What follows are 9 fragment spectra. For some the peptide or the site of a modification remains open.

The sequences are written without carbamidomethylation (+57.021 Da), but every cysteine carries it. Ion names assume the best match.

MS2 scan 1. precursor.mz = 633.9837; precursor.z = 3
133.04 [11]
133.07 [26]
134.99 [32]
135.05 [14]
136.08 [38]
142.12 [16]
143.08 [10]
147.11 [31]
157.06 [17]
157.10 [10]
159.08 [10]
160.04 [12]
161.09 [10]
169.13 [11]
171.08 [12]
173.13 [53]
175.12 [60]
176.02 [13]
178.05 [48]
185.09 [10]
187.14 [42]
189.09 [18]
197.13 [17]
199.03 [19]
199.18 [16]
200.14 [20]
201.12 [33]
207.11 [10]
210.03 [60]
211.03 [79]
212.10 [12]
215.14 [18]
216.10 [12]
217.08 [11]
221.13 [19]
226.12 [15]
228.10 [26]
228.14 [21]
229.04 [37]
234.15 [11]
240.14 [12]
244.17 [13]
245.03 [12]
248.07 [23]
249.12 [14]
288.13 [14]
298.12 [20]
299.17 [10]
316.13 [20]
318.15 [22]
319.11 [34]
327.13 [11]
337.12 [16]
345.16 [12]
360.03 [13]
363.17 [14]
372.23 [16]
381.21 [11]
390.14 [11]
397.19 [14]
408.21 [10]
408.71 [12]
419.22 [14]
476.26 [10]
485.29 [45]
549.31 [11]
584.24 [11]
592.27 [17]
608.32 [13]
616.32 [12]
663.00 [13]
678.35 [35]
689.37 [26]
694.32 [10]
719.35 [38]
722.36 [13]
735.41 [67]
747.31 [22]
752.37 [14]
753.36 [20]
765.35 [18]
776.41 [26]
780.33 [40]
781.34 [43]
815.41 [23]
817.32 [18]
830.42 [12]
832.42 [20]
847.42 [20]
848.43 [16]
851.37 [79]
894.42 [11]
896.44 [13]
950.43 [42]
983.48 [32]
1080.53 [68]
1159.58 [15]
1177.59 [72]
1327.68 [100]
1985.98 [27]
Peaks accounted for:
147.11	y1
234.15	y2
381.21	y3
896.44	y8
983.48	y9
1080.53	y10
1177.59	y11
249.12	b2
363.17	b3
476.26	b4
1159.58	y11-H2O
345.16	b3-H2O
616.32	b6-H2O
221.13	a2
Rank 1: FTNIASSPPSSSNNIFSK selected as M+2
Reliability: highly likely
Molecular formula: C83H128N22O29; Species: Saccharomyces cerevisiae; Stretches of unproven order: F1-T2, A5-S7, S11-I15

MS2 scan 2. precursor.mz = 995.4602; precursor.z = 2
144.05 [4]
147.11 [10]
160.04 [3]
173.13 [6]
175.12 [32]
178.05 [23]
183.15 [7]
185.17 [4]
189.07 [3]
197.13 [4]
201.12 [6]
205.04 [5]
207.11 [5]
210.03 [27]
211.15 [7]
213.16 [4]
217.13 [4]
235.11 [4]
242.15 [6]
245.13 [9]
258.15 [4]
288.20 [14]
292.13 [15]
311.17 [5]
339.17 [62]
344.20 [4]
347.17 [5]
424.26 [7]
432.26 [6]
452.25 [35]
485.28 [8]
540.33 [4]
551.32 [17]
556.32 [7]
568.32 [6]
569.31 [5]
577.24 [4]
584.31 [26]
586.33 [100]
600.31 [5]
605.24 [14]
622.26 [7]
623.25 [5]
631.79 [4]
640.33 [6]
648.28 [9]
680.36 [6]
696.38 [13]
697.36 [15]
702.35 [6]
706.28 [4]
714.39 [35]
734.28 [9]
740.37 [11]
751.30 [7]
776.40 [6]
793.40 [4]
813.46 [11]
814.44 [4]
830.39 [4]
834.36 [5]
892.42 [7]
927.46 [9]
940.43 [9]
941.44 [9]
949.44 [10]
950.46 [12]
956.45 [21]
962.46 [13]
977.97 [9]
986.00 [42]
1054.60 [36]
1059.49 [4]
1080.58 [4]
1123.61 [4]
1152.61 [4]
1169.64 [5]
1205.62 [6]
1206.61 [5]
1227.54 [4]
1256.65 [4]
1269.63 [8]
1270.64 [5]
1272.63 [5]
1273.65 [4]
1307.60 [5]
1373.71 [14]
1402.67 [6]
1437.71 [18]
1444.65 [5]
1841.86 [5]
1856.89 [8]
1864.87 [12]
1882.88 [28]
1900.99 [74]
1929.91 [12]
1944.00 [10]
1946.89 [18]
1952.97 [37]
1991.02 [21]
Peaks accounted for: no assignments
Rank 1: not identified

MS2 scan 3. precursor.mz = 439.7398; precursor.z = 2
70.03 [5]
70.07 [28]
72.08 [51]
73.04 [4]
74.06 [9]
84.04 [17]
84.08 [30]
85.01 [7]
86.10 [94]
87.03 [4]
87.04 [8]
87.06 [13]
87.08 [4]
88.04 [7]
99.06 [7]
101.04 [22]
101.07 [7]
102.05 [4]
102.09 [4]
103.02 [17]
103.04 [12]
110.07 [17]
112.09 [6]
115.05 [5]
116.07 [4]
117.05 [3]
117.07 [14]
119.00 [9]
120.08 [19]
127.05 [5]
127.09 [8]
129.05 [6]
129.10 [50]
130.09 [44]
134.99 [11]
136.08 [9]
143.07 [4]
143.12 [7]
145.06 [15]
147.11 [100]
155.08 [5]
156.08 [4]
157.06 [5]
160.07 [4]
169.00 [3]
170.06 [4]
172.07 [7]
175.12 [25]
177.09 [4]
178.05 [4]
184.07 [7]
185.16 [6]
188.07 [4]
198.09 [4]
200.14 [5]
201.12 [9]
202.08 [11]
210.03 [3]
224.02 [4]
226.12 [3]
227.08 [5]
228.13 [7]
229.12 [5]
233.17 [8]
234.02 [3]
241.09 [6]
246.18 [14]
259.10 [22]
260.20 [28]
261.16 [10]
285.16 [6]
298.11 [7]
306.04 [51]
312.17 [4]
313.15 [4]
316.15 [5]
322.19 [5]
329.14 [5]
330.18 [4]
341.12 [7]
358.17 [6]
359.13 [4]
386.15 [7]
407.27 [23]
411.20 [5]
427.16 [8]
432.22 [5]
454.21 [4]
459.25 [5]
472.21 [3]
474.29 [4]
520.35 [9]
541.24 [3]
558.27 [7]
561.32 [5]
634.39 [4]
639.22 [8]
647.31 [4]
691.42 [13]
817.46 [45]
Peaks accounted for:
147.11	y1
260.20	y2
407.27	y3
520.35	y4
634.39	y5
691.42	y6
101.04	b1
188.07	b2
359.13	b4
472.21	b5
129.10	y1-H2O
130.09	y1-NH3
170.06	b2-H2O
227.08	b3-H2O
454.21	b5-H2O
73.04	a1
160.07	a2
241.09	internal-SGN-H2O
259.10	internal-SGN
285.16	internal-GNI
432.22	internal-GNIF
84.08	immonium K-NH3
86.10	immonium L/I
87.06	immonium N
120.08	immonium F
Rank 1: [+43.0058]-GSGNIFIK
Reliability: more likely than not

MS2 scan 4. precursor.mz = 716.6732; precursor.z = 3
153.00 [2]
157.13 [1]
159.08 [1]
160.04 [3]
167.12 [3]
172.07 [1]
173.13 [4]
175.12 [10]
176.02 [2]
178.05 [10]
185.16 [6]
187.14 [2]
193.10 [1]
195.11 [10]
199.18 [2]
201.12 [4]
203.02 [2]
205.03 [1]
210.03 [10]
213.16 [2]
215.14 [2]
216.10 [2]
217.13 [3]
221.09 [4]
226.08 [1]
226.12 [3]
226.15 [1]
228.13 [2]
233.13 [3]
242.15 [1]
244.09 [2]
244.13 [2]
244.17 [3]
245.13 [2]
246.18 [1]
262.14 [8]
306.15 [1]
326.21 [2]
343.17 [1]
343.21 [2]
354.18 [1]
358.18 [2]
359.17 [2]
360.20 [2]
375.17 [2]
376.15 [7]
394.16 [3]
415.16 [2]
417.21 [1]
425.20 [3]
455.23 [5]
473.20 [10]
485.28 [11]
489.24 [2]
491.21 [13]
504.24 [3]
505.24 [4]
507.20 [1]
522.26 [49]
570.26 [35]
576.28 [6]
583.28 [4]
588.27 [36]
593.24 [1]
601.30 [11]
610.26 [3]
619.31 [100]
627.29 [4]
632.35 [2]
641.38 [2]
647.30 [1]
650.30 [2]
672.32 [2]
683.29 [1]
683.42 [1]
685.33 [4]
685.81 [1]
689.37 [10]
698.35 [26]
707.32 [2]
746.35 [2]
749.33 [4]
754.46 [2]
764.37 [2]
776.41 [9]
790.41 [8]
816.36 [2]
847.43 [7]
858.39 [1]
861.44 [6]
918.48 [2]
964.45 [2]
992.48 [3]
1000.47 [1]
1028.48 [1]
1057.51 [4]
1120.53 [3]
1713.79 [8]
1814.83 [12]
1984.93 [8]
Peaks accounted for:
175.12	y1
360.20	y3
489.24	y4
245.13	y4++
576.28	y5
689.37	y6
790.41	y7
861.44	y8
992.48	y9
1120.53	y10
1713.79	y16
1814.83	y17
964.45	y18++
1984.93	y19
221.09	b2
1028.48	b10
343.17	y3-NH3
601.30	y11-H2O++
417.21	b4-H2O
193.10	a2
1000.47	a10
Rank 1: YGLTGEGQTVQMATLSEGQR with a sodium ion in place of a proton (+21.982 Da) (unlocalised)
Reliability: highly likely
Species: Saccharomyces cerevisiae

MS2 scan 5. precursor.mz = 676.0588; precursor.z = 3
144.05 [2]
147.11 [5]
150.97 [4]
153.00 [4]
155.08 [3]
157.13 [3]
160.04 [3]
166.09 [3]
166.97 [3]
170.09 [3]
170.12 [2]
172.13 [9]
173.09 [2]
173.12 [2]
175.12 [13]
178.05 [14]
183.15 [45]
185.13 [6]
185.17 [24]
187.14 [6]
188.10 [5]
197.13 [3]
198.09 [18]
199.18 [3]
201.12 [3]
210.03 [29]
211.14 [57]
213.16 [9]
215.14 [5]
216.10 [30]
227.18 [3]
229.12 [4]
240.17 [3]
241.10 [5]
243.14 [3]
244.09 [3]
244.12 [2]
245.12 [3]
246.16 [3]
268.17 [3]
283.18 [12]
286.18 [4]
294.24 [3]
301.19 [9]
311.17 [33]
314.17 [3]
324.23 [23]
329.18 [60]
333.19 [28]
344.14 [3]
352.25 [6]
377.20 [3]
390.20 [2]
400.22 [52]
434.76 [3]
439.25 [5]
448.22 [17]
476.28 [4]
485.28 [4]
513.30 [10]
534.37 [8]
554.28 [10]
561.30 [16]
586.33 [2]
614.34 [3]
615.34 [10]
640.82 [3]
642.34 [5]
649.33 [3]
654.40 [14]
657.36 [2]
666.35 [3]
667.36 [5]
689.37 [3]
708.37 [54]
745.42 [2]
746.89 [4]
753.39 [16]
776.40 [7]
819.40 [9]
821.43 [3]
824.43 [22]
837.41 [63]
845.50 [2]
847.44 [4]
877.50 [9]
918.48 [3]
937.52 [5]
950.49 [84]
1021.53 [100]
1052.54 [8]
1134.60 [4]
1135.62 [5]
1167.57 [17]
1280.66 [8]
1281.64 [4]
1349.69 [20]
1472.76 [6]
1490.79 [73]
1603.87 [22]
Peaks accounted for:
147.11	y1
476.28	y4
666.35	y5
753.39	y6
377.20	y6++
824.43	y7
937.52	y8
1052.54	y9
1167.57	y10
1280.66	y11
640.82	y11++
1490.79	y13
1603.87	y14
213.16	b2
649.33	y5-NH3
1472.76	y13-H2O
185.17	a2
Rank 1: VLPILPLIDDLASW[+3.9949]NSKK
Reliability: highly likely
Molecular formula: C94H156N22O27; Species: Saccharomyces cerevisiae; Stretches of unproven order: V1-L2, P3-I4, P6-L7, N15-K17

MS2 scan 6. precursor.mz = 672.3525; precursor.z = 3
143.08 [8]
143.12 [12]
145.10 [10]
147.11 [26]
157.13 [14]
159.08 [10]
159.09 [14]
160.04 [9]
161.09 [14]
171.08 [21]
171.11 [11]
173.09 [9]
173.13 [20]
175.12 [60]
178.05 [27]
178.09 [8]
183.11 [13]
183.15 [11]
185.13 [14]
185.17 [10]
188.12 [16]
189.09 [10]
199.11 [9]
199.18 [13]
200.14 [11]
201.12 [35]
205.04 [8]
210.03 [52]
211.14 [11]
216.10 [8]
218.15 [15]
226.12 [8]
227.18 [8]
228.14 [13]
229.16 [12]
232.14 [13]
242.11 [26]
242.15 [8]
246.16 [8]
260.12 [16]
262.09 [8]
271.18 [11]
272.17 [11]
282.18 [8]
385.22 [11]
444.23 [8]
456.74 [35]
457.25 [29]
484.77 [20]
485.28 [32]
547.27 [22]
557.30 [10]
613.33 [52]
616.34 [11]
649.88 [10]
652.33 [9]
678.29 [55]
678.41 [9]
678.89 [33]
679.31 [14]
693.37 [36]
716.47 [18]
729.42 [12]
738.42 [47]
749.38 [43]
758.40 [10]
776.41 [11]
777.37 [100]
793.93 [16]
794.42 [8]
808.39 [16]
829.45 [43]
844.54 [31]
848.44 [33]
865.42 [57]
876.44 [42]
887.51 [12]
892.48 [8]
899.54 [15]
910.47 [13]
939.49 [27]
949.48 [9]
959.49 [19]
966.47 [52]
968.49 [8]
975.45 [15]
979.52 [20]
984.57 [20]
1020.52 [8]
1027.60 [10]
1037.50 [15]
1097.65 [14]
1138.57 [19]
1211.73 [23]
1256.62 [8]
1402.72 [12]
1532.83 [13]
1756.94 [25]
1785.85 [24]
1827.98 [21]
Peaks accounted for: no assignments
Rank 1: unassigned

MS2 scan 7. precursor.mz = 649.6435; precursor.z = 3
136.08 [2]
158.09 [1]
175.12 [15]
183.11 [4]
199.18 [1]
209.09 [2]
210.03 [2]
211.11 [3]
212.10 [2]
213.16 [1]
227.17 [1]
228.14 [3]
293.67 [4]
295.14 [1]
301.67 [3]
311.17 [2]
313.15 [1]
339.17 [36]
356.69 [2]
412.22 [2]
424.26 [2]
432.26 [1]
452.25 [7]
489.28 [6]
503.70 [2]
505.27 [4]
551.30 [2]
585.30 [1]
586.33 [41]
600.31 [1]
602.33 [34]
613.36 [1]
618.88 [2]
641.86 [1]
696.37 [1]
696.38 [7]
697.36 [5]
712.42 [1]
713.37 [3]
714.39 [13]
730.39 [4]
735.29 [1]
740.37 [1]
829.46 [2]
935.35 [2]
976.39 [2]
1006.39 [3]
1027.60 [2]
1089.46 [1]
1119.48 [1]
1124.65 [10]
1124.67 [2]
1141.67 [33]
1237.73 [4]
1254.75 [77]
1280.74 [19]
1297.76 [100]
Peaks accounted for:
175.12	y1
432.26	y4
489.28	y5
586.33	y6
293.67	y6++
730.39	y8
158.09	y1-NH3
713.37	y8-NH3
356.69	y8-H2O++
Rank 1: GGGGGGGVLVDGM[+15.9949]DASGPGSGLR selected as M+1
Reliability: about even

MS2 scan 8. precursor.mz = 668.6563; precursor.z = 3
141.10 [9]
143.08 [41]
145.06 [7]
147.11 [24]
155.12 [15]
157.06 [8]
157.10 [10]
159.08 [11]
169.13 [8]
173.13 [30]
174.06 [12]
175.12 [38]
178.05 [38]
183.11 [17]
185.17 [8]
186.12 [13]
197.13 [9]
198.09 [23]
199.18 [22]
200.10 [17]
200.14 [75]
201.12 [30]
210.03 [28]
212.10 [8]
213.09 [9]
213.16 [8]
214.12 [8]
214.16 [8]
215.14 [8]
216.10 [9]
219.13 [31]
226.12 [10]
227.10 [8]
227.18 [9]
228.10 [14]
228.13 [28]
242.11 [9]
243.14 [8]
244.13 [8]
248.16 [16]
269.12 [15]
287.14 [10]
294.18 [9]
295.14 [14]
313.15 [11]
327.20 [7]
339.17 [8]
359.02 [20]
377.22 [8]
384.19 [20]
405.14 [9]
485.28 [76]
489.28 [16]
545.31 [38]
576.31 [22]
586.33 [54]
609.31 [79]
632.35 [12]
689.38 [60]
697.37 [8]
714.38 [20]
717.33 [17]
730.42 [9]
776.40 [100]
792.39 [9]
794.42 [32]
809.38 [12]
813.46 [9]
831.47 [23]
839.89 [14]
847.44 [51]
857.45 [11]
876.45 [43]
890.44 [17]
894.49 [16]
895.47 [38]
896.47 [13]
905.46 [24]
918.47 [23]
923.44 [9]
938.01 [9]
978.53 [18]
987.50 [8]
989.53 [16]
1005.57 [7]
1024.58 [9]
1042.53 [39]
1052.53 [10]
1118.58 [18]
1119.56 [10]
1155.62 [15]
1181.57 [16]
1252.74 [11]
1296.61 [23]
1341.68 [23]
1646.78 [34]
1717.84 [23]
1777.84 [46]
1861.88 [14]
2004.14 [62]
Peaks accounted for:
147.11	y1
294.18	y2
609.31	y5
794.42	y7
895.47	y8
1042.53	y9
1155.62	y10
1341.68	y12
1646.78	y14
1717.84	y15
1861.88	y17
143.08	b2
200.10	b3
287.14	b4
377.22	y3-CH4SO
545.31	y5-CH4SO
730.42	y7-CH4SO
831.47	y8-CH4SO
978.53	y9-CH4SO
269.12	b4-H2O
Rank 1: AAGSASW[+31.9898]GELFTGKPAM[+15.9949]FK
Reliability: highly likely
Molecular formula: C90H134N22O28S; Species: Saccharomyces cerevisiae; Stretches of unproven order: S6-W7, G8-E9, G13-K14, P15-M17

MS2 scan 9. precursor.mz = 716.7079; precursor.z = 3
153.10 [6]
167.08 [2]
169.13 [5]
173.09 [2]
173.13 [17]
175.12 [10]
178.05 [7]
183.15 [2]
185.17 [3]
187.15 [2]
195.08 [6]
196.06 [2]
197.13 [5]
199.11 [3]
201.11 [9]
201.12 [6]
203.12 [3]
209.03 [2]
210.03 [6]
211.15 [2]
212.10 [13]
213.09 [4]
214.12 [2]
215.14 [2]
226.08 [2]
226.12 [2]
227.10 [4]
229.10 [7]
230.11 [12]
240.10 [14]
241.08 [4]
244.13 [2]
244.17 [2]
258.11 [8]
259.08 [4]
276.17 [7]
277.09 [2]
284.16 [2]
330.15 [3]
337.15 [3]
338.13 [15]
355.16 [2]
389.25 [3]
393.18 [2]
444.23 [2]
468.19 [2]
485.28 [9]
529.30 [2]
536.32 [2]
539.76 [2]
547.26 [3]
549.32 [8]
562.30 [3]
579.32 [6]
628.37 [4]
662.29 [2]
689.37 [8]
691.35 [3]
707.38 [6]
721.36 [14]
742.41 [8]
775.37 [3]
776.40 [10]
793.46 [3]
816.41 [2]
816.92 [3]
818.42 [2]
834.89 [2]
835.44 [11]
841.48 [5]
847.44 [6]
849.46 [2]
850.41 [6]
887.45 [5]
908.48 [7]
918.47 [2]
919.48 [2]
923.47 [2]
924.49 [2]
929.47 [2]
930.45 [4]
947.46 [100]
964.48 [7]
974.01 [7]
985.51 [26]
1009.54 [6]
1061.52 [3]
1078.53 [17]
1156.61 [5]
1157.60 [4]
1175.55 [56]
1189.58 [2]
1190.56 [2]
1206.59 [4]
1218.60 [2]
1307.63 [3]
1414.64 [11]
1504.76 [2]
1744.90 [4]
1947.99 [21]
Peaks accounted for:
175.12	y1
276.17	y2
389.25	y3
579.32	y4
707.38	y5
835.44	y6
964.48	y7
1078.53	y8
1206.59	y9
1307.63	y10
173.09	b2
529.30	b5
628.37	b6
742.41	b7
841.48	b8
721.36	b13++
562.30	y4-NH3
689.37	y5-H2O
818.42	y6-NH3
947.46	y7-NH3
1061.52	y8-NH3
776.40	b14-H2O++
Rank 1: TADKLVNVTQNEQQW[+3.9949]ITR
Reliability: highly likely
Molecular formula: C91H150N28O32; Species: Saccharomyces cerevisiae; Stretches of unproven order: T1-A2, D3-L5

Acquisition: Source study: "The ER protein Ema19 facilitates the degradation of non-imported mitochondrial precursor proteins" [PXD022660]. The study covers Chlamydomonas reinhardtii and Saccharomyces cerevisiae. Proteins were proteolysed with trypsin. What were the spectra measured on? Q Exactive HF. The software merged each recognised isotope cluster into one peak at charge 1.